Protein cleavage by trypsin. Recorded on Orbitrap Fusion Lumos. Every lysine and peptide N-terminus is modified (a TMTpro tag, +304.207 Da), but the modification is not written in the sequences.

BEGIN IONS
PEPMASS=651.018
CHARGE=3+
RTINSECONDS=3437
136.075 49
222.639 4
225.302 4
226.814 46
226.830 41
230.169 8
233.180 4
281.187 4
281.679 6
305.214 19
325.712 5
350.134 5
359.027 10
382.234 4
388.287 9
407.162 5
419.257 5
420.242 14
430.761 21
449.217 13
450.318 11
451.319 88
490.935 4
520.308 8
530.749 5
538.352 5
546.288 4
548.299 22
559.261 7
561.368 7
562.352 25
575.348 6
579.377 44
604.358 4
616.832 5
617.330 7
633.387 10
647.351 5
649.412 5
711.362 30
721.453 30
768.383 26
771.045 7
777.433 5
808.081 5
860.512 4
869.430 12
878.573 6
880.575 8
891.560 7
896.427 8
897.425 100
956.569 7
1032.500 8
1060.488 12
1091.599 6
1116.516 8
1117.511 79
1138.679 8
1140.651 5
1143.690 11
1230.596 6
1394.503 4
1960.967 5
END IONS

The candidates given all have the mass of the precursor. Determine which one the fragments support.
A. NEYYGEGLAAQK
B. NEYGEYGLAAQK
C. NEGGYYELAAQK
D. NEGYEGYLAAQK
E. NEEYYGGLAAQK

B

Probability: 99%
Marked peaks:
- 897.425: b5
- 451.319: y1
- 1117.511: b7
- 136.075: Imm-Y
- 579.377: y2
- 711.362: b3
- 721.453: y4
- 768.383: b4
- 562.352: y2-NH3
- 548.299: b2
- 305.214: intact tag
- 1060.488: b6
- 869.430: a5
- 633.387: y3-NH3
- 1032.500: a6
- 520.308: a2
- 891.560: y6
- 561.368: y2-H2O
- 281.679: y2-NH3²⁺
- 1230.596: b8
- 350.134: internal EYG
- 419.257: b1
- 325.712: y3²⁺